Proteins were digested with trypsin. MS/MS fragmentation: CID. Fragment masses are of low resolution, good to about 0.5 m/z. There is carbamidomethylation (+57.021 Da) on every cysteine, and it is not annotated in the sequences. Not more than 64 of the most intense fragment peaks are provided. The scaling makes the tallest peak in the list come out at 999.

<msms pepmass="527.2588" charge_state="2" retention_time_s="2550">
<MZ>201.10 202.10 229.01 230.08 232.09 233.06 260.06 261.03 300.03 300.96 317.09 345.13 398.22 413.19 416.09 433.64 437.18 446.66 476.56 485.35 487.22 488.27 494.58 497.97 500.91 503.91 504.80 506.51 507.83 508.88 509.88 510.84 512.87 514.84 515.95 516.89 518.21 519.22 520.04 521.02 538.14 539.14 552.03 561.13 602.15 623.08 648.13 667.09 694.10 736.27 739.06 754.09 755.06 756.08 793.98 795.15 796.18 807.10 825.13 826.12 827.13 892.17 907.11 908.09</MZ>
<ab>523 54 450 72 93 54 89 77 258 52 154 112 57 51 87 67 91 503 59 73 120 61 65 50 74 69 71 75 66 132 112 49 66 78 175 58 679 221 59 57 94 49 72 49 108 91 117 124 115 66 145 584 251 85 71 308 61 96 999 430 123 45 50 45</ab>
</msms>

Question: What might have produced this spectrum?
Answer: DLASEYDIK
ID confidence: 99%

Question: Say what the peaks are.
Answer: 825.13 y7, 518.21 prec-18^2+, 754.09 y6, 201.10 a2, 229.01 b2, 826.12 y7 isotope, 300.03 b3, 755.06 y6 isotope, 515.95 b5, 667.09 y5, 807.10 y7-18, 538.14 y4, 260.06 y2, 793.98 b7, 736.27 y6-18, 516.89 b5 isotope, 413.19 y7^2+, 907.11 b8, 497.97 b5-18

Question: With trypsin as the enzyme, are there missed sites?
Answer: No missed cleavages.

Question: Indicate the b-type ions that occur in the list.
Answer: b2, b3, b5, b7 and b8.